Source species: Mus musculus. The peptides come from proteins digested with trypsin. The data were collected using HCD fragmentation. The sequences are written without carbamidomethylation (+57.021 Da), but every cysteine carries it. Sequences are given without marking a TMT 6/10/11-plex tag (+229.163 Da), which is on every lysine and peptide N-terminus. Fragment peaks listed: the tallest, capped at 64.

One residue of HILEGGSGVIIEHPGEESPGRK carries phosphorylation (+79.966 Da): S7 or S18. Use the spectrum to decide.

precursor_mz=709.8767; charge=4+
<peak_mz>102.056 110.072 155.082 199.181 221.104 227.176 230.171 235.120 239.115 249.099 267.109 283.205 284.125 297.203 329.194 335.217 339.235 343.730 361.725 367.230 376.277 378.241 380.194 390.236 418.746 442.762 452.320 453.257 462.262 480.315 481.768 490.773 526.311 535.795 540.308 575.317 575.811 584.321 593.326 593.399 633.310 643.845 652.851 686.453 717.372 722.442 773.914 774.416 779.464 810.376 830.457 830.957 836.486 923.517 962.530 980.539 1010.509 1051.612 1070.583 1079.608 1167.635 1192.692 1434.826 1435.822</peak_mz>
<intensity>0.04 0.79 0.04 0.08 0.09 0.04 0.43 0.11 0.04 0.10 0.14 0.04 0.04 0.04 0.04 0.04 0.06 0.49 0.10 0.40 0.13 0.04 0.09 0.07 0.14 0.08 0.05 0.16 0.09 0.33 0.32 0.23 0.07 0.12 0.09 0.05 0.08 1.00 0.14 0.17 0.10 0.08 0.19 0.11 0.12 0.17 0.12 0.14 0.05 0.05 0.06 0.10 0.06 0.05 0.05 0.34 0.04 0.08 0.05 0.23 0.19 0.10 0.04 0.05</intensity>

The peptide is HILEGGSGVIIEHPGEES(ph)PGRK, with the modification on S18. There is a fit between b8 2+ at 490.773, y9 2+ at 633.310 and b9 at 1079.608 and S18, and none between b8 2+ at 490.773, y9 2+ at 633.310 and b9 at 1079.608 and S7.

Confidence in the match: near certain, 99%
Fragment matches: 102.056 = imm E, 110.072 = imm H, 155.082 = internal-PG, 199.181 = internal-IL-CO, 227.176 = internal-IL, 230.171 = whole tag, 235.120 = internal-HP, 239.115 = internal-EH-CO, 249.099 = internal-EH-H2O, 267.109 = internal-EH, 284.125 = internal-PGE, 297.203 = b3 2+, 335.217 = y4-NH3 2+, 339.235 = a1, 343.730 = y4 2+, 361.725 = b4 2+, 367.230 = b1, 376.277 = y1, 378.241 = y5-H3PO4 2+, 380.194 = internal-IEH, 390.236 = b5 2+, 418.746 = b6 2+, 442.762 = y6-H3PO4 2+, 452.320 = a2, 453.257 = b7-H2O 2+, 462.262 = b7 2+, 480.315 = b2, 481.768 = b8-H2O 2+, 490.773 = b8 2+, 535.795 = y8-H3PO4 2+, 540.308 = b9 2+, 584.321 = y9-H3PO4 2+, 593.399 = b3, 633.310 = y9 2+, 652.851 = y10-H3PO4 2+, 686.453 = y4, 717.372 = y11-H3PO4 2+, 722.442 = b4, 773.914 = y12-H3PO4 2+, 774.416 = y12-H3PO4 2+ isotope, 779.464 = b5, 830.457 = y13-H3PO4 2+, 830.957 = y13-H3PO4 2+ isotope, 836.486 = b6, 923.517 = b7, 962.530 = b8-H2O, 980.539 = b8, 1051.612 = a9, 1070.583 = y8-H3PO4, 1079.608 = b9, 1167.635 = y9-H3PO4, 1192.692 = b10, 1434.826 = b12, 1435.822 = b12 isotope